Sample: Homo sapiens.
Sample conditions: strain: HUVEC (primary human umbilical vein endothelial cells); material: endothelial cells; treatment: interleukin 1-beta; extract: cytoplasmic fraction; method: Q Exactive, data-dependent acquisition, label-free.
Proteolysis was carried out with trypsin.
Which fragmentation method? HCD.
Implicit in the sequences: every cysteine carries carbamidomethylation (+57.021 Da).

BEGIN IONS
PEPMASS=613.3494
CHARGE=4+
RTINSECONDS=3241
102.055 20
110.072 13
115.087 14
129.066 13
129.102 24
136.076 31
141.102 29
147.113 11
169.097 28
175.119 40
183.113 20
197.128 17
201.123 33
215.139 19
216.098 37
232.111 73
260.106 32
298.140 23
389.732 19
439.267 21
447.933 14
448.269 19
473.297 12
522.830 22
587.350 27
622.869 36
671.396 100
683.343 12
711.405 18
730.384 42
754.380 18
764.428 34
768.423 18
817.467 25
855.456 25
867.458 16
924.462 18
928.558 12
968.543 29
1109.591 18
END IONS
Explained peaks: 175.119 (y1), 473.297 (y8^2), 522.830 (y9^2), 587.350 (y10^2), 622.869 (y11^2), 671.396 (y12^2), 447.933 (y12^3), 764.428 (y14^2), 1109.591 (b10), 928.558 (y8-17), 102.055 (a1), 215.139 (a2), 817.467 (prec^3), 298.140 (int. EPA), 448.269 (y12^3 isotope)
Suggested sequence: ELKREPAVGEPAEVTTTVLVRR (fairly confident)
Molecular formula: C106H184N32O34 | Matched intensity: 41% | Bond coverage: 7 of 21 | Protein's organism: Homo sapiens | Measured neutral mass: 2449.368 Da | Order not fixed by the main ion series: E1-V8, G9-E10, T15-R21